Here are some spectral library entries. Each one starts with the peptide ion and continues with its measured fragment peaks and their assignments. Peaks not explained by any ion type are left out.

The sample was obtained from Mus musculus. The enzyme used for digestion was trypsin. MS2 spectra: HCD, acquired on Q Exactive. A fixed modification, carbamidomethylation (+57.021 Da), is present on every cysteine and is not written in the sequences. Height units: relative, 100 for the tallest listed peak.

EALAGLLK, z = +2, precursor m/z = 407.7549
84.044 (6) "immonium E-H2O"
84.081 (8) "immonium K-NH3"
86.097 (100) "immonium L/I"
102.055 (7) "a1"
129.102 (8) "y1-H2O"
130.085 (6) "y1-NH3"
143.117 (3) "GL-CO internal"
147.112 (13) "y1"
157.133 (6) "AL-CO internal"
171.112 (2) "GL internal"
173.091 (6) "a2"
183.075 (4) "b2-H2O"
185.127 (4) "AL internal"
201.087 (2) "b2"
242.149 (7) "LAG internal"
260.195 (11) "y2"
296.158 (5) "b3-H2O"
355.232 (2) "LAGL internal"
367.197 (2) "b4-H2O"
424.218 (3) "b5-H2O"
430.300 (14) "y4"
501.337 (16) "y5"
614.418 (6) "y6"
Probability: 99%